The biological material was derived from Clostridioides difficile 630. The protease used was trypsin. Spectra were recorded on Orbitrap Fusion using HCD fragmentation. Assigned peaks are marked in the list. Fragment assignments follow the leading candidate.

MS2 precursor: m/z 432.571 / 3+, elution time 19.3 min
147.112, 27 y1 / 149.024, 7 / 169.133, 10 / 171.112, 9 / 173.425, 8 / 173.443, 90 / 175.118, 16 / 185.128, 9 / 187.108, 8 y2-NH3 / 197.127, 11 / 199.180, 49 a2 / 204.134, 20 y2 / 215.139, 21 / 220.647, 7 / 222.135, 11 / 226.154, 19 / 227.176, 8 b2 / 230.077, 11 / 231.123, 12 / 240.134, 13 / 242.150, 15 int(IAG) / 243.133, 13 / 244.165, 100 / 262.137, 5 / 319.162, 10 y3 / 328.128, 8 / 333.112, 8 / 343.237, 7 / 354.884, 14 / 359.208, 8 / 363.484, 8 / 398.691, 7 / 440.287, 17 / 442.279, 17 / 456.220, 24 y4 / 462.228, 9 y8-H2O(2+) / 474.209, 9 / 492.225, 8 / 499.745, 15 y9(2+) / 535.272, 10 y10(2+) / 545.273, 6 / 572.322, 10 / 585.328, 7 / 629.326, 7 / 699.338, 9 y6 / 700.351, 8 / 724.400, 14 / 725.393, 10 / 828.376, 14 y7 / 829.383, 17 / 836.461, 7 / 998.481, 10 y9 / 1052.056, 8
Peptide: IIAGLEDKHDGK [high, 99%]
Molecular formula: C56H94N16O19; Calculated mass: 1294.6881 Da; Share of listed intensity explained: 28%; Backbone bonds with an ion: 8 of 11; Protein: ABC-type quaternary amine transporter (CD630_35270, Q181C6); Residues: 48-59; Protein's organism: Clostridioides difficile; Order taken from the database: G4-L5, D7-K8